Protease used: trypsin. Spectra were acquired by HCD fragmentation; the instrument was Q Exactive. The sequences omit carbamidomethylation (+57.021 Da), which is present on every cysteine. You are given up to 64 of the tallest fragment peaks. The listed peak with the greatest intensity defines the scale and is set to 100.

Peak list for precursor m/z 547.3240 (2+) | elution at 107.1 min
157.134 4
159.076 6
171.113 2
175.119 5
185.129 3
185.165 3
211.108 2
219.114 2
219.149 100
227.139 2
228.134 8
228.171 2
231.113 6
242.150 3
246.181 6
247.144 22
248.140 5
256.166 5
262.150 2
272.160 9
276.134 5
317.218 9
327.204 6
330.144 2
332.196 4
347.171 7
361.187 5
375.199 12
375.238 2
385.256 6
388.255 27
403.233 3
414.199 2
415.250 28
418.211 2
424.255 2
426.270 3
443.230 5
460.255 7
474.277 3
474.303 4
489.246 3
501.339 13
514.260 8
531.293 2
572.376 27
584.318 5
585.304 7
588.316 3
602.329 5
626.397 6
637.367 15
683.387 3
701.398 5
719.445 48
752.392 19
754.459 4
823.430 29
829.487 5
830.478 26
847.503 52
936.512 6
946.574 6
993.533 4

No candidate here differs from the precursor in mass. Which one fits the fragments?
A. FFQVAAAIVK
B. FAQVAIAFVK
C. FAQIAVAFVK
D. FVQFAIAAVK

It is D, FVQFAIAAVK. Matched b and y ions: 4 for A, 5 for B, 7 for C and 11 for D.

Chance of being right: 99%
Marked peaks: 157.134 = int AI-CO, 171.113 = int AV, 185.129 = int AI, 219.114 = int FA, 219.149 = a2, 228.134 = int VQ, 228.171 = y2-H2O, 242.150 = int AAV, 246.181 = y2, 247.144 = b2, 248.140 = int QF-CO, 256.166 = int AIA, 276.134 = int QF, 317.218 = y3, 327.204 = int AIAA, 332.196 = int FAI, 347.171 = int QFA, 375.199 = b3, 388.255 = y4, 403.233 = int FAIA, 424.255 = y8 2+, 460.255 = int QFAI, 501.339 = y5, 572.376 = y6, 719.445 = y7, 830.478 = y8-NH3, 847.503 = y8, 946.574 = y9